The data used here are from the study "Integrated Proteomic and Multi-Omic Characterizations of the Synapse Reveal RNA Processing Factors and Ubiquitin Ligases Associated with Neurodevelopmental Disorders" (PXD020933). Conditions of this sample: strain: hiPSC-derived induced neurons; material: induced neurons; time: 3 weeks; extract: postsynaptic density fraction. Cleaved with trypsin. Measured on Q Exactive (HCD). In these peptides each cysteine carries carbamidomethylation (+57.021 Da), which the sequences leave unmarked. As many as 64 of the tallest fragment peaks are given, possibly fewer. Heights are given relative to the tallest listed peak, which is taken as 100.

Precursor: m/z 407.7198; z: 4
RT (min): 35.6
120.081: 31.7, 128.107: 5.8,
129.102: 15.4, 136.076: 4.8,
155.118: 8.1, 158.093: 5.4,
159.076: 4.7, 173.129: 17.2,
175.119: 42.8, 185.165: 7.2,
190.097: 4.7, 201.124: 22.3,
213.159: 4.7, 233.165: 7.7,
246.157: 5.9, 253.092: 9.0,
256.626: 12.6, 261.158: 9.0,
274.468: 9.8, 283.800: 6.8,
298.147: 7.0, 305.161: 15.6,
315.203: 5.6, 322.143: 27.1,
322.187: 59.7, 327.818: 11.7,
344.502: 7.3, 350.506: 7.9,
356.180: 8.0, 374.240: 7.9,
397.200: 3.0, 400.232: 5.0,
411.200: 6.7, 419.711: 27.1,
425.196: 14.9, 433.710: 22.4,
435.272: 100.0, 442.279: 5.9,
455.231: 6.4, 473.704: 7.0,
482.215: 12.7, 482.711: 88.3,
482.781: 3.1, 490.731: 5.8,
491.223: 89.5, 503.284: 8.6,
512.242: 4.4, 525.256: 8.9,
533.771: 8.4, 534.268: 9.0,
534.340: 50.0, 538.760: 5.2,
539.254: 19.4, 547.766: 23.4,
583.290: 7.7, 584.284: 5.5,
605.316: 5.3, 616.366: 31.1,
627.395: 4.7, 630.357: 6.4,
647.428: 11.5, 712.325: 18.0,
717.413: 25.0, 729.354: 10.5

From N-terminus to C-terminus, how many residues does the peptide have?
It contains 13 residues.

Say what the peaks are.
175.12 -> y(1), 322.19 -> y(2), 435.27 -> y(3), 534.34 -> y(4), 647.43 -> y(5), 729.35 -> b(6), 433.71 -> b(7)^2+, 491.22 -> b(8)^2+, 327.82 -> b(8)^3+, 547.77 -> b(9)^2+, 158.09 -> y(1)-17, 305.16 -> y(2)-17, 512.24 -> b(4)-17, 256.63 -> b(4)-17^2+, 712.33 -> b(6)-17, 425.20 -> b(7)-17^2+, 482.22 -> b(8)-18^2+, 482.71 -> b(8)-17^2+, 538.76 -> b(9)-18^2+, 539.25 -> b(9)-17^2+, 185.17 -> int. LV-28, 213.16 -> int. LV, 233.17 -> int. LF-28, 253.09 -> int. HN[Deamidated], 261.16 -> int. LF, 120.08 -> imm. F

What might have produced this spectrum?
KREDAEHN[Deamidated]LVLFR, 98%

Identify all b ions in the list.
b6, b7, b8 and b9.

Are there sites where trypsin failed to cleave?
Yes: after K1 and R2 (2 in all).

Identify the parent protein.
Peripherin (PRPH, P41219, Homo sapiens), residues 189 to 201; it is shared, with other genes numbering 1.

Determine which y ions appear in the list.
y1, y2, y3, y4 and y5.